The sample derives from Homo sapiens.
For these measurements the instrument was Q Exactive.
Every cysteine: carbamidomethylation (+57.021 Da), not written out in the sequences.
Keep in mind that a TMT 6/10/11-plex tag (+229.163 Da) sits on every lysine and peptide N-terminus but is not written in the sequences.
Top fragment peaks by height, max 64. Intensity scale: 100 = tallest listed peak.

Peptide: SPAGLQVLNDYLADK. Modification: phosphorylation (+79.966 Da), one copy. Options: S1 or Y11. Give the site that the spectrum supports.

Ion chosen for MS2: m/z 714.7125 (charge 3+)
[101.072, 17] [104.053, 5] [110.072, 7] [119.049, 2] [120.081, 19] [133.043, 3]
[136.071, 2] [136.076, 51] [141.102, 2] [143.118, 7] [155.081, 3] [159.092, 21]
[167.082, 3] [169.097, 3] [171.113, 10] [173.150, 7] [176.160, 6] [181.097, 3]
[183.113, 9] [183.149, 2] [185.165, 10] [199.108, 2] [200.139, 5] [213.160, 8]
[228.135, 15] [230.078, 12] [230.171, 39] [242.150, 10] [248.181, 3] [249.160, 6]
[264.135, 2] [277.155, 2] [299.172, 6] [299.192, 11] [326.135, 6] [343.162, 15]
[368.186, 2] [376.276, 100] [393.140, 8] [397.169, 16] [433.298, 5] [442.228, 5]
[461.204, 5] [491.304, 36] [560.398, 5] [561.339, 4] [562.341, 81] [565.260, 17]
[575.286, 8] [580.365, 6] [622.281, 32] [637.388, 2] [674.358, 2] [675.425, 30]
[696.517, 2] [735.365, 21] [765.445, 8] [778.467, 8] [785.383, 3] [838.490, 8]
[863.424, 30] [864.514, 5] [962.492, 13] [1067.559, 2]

S1 carries the modification: S[Phospho]PAGLQVLNDYLADK. Checked against b1 at 397.169, b6 at 863.424 and b7 at 962.492: S1 fits, no fit for Y11.

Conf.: near certain
Identified fragments: 376.28 is y1, 491.30 is y2, 562.34 is y3, 675.43 is y4, 838.49 is y5, 1067.56 is y7, 397.17 is b1, 565.26 is b3, 622.28 is b4, 735.37 is b5, 863.42 is b6, 962.49 is b7, 637.39 is b5-H3PO4, 765.45 is b6-H3PO4, 864.51 is b7-H3PO4, 141.10 is PA-CO internal, 143.12 is GL-CO internal, 169.10 is PA internal, 171.11 is GL internal, 185.17 is VL-CO internal, 200.14 is QV-CO internal, 213.16 is VL internal, 228.14 is QV internal, 230.08 is ND internal, 242.15 is LQ internal, 249.16 is YL-CO internal, 277.16 is YL internal, 299.17 is GLQ internal, 343.16 is LND internal, 393.14 is NDY internal, 442.23 is VLND internal, 101.07 is imm(Q), 136.08 is imm(Y), 230.17 is whole tag